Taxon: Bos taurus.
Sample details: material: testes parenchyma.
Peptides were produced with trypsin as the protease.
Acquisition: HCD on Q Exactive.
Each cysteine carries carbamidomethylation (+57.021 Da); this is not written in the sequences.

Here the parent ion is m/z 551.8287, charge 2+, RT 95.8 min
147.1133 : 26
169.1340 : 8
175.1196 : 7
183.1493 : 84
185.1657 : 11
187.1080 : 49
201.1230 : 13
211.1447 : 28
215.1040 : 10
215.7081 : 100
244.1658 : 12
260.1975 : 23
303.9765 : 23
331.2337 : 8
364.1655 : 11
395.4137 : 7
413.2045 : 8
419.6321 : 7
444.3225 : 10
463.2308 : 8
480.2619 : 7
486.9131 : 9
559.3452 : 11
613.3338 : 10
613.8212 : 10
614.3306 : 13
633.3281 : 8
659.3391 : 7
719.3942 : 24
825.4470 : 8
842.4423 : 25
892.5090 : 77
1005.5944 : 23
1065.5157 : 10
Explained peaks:
y1	147.1133
y2	260.1975
y3	331.2337
y4	444.3225
y8	892.5090
y9	1005.5944
b2	211.1447
b4	413.2045
b6	659.3391
b8-H2O	825.4470
a2	183.1493
int. LS	201.1230
Likeliest peptide: PLSDFVLALK (very strong, 99%)
Modifications: none
Formula: C53H87N11O14
Intensity explained: 45%
Neutral mass: 1101.643 Da
Order not fixed by the main ion series: S3-D4, F5-V6